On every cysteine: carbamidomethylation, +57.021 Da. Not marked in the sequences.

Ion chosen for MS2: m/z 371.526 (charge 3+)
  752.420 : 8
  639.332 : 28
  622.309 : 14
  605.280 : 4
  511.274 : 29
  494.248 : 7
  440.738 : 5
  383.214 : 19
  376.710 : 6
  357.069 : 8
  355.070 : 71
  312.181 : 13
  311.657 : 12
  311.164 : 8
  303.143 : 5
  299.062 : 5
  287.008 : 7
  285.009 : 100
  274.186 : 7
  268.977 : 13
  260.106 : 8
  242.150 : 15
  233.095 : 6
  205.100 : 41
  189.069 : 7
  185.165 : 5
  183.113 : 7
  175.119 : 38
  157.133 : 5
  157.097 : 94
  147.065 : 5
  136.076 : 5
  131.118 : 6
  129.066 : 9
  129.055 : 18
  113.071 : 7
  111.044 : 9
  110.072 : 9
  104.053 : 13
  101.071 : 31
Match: TMGALQQAHR
Conf.: near certain
Formula: C45H77N17O14S | Theoretical neutral mass: 1111.5557 Da | Intensity explained: 43% | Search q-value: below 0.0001 | From protein: Uncharacterized protein (CHLRE_09g389150v5, A0A2K3DDM6) | Order not fixed by the main ion series: T1-M2, G3-A4
Annotation:
101.071 imm Q
104.053 imm M
110.072 imm H
175.119 y1
205.100 a2
233.095 b2
242.150 int(GAL)
260.106 int(MGA)
311.657 y5-17^2+
312.181 y2
376.710 y6^2+
383.214 y3
440.738 y8^2+
494.248 y4-17
511.274 y4
622.309 y5-17
639.332 y5
752.420 y6

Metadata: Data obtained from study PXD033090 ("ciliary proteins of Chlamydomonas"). Derived from Chlamydomonas reinhardtii. Conditions of this sample: strain: 21gr (CC-1690, mt+); genotype: wild type; material: cilia. Digestion of the proteins employed trypsin. Recorded with HCD fragmentation (instrument: Q Exactive HF).